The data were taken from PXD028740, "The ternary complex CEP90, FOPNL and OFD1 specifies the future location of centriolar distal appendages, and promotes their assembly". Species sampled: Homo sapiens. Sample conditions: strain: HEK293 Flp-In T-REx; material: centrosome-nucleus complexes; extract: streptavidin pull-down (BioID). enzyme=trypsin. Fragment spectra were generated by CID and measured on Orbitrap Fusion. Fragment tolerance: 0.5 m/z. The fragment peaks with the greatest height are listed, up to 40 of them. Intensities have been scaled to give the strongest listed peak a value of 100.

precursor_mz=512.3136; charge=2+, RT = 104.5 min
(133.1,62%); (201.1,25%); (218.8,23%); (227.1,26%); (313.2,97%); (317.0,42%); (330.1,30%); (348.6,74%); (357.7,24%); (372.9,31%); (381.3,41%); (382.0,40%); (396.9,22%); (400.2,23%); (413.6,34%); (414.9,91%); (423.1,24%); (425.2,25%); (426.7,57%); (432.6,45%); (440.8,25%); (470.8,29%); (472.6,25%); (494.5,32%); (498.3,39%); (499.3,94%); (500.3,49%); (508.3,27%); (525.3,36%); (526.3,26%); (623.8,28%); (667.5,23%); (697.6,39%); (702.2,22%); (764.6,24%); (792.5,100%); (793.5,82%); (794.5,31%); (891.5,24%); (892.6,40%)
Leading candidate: LLAQVPGLVN
Certainty: high
Alternative assignments: none
Chemical formula: C47H82N12O13
Calculated monoisotopic mass: 1022.6124 Da
Mass error: +0.2 ppm
Bond coverage: 4 of 9
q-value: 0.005
Measured neutral mass: 1022.613 Da
Cleavage: one end was not made by the enzyme
Residues whose order the peaks leave open: A3-V5, P6-L8
Peak identities: y1 (133.1), b2 (227.1), y5 (499.3), b5-NH3 (508.3), b5 (525.3), b8 (792.5), b9 (891.5)